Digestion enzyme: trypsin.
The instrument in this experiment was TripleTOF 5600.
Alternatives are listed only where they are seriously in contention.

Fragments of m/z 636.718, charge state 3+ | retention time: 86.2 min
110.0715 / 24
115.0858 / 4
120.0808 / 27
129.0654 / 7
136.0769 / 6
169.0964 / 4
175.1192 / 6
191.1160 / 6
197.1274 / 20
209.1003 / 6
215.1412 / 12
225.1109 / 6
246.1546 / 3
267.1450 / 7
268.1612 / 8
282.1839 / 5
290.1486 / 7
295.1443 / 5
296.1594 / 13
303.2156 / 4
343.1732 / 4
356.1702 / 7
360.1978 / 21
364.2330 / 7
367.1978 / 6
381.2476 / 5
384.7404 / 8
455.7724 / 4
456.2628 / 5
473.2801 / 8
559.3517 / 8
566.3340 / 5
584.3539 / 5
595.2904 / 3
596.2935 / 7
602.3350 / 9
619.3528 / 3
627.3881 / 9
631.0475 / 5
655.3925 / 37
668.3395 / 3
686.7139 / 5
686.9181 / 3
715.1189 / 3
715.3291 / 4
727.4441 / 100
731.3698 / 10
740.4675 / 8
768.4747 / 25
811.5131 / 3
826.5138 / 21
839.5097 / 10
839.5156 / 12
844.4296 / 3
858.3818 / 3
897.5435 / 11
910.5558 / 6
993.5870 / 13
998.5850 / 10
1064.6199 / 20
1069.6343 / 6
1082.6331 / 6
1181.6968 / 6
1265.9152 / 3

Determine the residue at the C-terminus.
Arginine [R].

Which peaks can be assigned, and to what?
* 120.08 = b2-NH3++
* 169.10 = int(PA)
* 175.12 = y1
* 197.13 = int(VP)
* 246.15 = y2
* 364.23 = y7++
* 381.25 = int(VPAI)
* 384.74 = b8++
* 455.77 = b10++
* 559.35 = y5
* 566.33 = b6-H2O
* 584.35 = b6
* 627.39 = y13++
* 631.05 = precursor-NH3+++
* 655.39 = b7
* 727.44 = y7
* 768.47 = b8
* 811.51 = a9
* 826.51 = y8
* 839.51 = b9
* 897.54 = y9
* 910.56 = b10
* 993.59 = b11-H2O
* 998.59 = y10
* 1064.62 = b12-H2O
* 1069.63 = y11
* 1082.63 = b12
* 1181.70 = b13

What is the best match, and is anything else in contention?
RVAVASALAATAVPAIVTAR
Match confidence: near certain

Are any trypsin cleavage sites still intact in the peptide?
After R1; 1 in total.

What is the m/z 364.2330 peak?
The peak at m/z 364.2330 is y7++: the last 7 residues (PAIVTAR), charge 2+.